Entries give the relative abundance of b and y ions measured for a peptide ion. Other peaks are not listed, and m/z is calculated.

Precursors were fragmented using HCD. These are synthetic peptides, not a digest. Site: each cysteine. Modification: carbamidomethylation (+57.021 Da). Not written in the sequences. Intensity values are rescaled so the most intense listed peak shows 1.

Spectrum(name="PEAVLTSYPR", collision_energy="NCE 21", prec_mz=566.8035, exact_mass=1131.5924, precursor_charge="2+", mz_array=[227.10,272.17,298.14,397.21,435.24,510.29,522.27,611.34,623.31,736.40,835.47,906.50,1035.55], intensity_array=[0.67,0.11,0.44,0.67,0.11,0.33,0.33,0.11,0.89,1.00,0.33,1.00,0.22], ion=["b2","y2","b3","b4","y3","b5","y4","b6","y5","y6","y7","y8","y9"])

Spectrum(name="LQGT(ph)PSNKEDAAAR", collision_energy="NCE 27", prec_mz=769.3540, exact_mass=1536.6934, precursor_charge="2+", mz_array=[175.12,242.15,246.16,317.19,388.23,480.19,503.26,529.76,611.26,632.30,648.78,712.81,874.44,906.41,961.47,1058.52,1150.48,1296.56], intensity_array=[0.07,0.19,0.03,0.02,0.20,0.11,0.06,0.17,0.03,0.04,0.28,0.06,0.04,0.04,0.03,1.00,0.11,0.09], ion=["y1","b2","y2","y3","y4","b4","y5","y10 2+","b11 2+","y6","y12 2+","y13 2+","y8","b8","y9","y10","b10","y12"])

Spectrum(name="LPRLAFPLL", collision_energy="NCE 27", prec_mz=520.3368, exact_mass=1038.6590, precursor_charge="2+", mz_array=[132.10,211.14,245.19,342.24,349.72,367.25,398.25,454.79,489.31,551.37,698.43,795.49,908.57,926.58], intensity_array=[0.10,0.15,0.02,0.21,0.07,0.01,0.62,0.09,0.03,0.07,1.00,0.04,0.25,0.03], ion=["y1","b2","y2","y3","b6 2+","b3","b7 2+","b8 2+","y4","b5","b6","b7","b8","y8"])

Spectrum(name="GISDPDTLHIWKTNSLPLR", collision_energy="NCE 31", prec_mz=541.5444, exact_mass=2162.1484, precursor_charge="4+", mz_array=[171.11,175.12,258.14,385.26,400.73,455.60,464.78,493.29,498.34,526.98,557.82,585.37,597.67,614.36,636.01,665.02,682.89,699.41,739.44,789.96,800.46,847.47,896.00,928.56,1114.64,1227.72], intensity_array=[0.21,0.05,0.03,0.22,0.01,0.02,0.07,0.01,0.05,0.04,0.10,0.12,1.00,0.08,0.07,0.06,0.20,0.11,0.05,0.11,0.18,0.12,0.31,0.06,0.09,0.03], ion=["b2","y1","b3","y3","y7 2+","y11 3+","y8 2+","y12 3+","y4","y13 3+","y9 2+","y5","y15 3+","y10 2+","y16 3+","y17 3+","y11 2+","y6","y12 2+","y13 2+","y7","y14 2+","y15 2+","y8","y9","y10"])

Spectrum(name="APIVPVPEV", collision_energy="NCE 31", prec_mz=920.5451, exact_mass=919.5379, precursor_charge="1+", mz_array=[169.10,247.13,282.18,344.18,381.25,443.25,478.30,540.30,577.37,639.37], intensity_array=[0.07,0.02,0.33,1.00,0.30,0.02,0.14,0.20,0.17,0.04], ion=["b2","y2","b3","y3","b4","y4","b5","y5","b6","y6"])

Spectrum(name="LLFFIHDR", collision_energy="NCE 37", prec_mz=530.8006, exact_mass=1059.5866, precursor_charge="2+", mz_array=[175.12,227.18,270.65,290.15,344.18,374.24,417.72,427.20,474.26,540.29,687.36,834.43,947.51], intensity_array=[0.53,0.40,0.10,0.12,0.10,0.08,0.08,0.45,0.01,0.56,0.71,1.00,0.13], ion=["y1","b2","y4 2+","y2","y5 2+","b3","y6 2+","y3","y7 2+","y4","y5","y6","y7"])

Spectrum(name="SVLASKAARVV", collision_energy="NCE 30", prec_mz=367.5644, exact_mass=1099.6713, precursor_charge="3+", mz_array=[118.09,187.11,322.22,365.73,373.26,401.25,444.29,457.79,507.33,515.33,643.42,730.46,801.49], intensity_array=[0.72,0.22,0.12,0.39,0.09,0.46,0.22,0.47,0.05,1.00,0.24,0.53,0.17], ion=["y1","b2","y6 2+","y7 2+","y3","y8 2+","y4","y9 2+","y10 2+","y5","y6","y7","y8"])